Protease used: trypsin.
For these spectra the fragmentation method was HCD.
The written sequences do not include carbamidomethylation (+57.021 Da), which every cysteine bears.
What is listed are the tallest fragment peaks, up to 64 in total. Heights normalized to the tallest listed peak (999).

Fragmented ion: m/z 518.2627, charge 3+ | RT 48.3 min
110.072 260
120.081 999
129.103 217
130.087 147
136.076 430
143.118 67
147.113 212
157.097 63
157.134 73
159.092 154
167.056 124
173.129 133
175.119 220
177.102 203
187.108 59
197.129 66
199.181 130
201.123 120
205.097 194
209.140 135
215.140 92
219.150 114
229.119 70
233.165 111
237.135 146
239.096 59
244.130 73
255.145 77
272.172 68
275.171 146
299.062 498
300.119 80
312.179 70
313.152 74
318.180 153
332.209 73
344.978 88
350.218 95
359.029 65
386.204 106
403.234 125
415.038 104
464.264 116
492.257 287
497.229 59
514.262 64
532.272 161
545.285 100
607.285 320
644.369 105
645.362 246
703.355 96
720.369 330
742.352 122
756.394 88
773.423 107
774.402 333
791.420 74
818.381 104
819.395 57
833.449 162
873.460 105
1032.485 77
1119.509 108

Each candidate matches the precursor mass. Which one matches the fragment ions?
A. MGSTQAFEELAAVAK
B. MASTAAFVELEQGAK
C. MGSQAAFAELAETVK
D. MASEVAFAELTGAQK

Best fit: B
b and y ions matched in the spectrum: 1 for A, 7 for B, 1 for C and 3 for D.

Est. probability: 0.99
What each peak is: 120.081 = imm. F | 129.103 = y1-H2O | 130.087 = y1-NH3 | 147.113 = y1 | 201.123 = y2-NH3 | 244.130 = internal TAA | 275.171 = y3 | 318.180 = internal AFV | 386.204 = y4-NH3 | 403.234 = y4 | 514.262 = y5-H2O | 532.272 = y5 | 645.362 = y6 | 756.394 = y7-H2O | 774.402 = y7 | 873.460 = y8
Further peaks fit a co-eluting peptide: HVINYDLPSDVDEYVHR (4+, m/z 518.50): 175.119 = y1 | 237.135 = b2 | 312.179 = y2 | 350.218 = b3 | 464.264 = b4 | 703.355 = y5 | 742.352 = b6 | 818.381 = y6 | 1119.509 = y9